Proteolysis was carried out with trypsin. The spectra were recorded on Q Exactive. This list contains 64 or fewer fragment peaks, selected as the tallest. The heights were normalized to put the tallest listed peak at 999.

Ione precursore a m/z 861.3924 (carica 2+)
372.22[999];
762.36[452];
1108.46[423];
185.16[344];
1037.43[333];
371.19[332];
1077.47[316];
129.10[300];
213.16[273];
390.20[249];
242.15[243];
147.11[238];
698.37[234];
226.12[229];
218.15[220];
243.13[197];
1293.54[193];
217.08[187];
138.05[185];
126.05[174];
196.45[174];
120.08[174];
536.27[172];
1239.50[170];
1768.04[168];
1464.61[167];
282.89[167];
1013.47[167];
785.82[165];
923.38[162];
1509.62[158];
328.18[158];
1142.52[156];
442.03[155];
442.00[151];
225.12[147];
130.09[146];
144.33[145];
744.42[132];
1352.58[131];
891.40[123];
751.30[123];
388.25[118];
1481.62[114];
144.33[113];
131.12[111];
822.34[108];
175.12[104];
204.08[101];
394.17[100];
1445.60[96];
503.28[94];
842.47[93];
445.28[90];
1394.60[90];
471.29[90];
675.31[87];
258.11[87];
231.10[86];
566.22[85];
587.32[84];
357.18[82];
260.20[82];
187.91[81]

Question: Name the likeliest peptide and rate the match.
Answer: IVDTSEGEEPEEM(+15.99)LK
P(correct): 0.99

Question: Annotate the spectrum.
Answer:
| m/z | ion |
|---|---|
| 129.10 | y1-H2O |
| 130.09 | y1-NH3 |
| 147.11 | y1 |
| 185.16 | a2 |
| 213.16 | b2 |
| 260.20 | y2 |
| 328.18 | b3 |
| 390.20 | y3-NH3 |
| 536.27 | y4 |
| 698.37 | y6-CH4SO |
| 762.36 | y6 |
| 891.40 | y7 |
| 1013.47 | y9-CH4SO |
| 1077.47 | y9 |
| 1293.54 | y11 |
| 1509.62 | y13 |

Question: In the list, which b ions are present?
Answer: b2 and b3.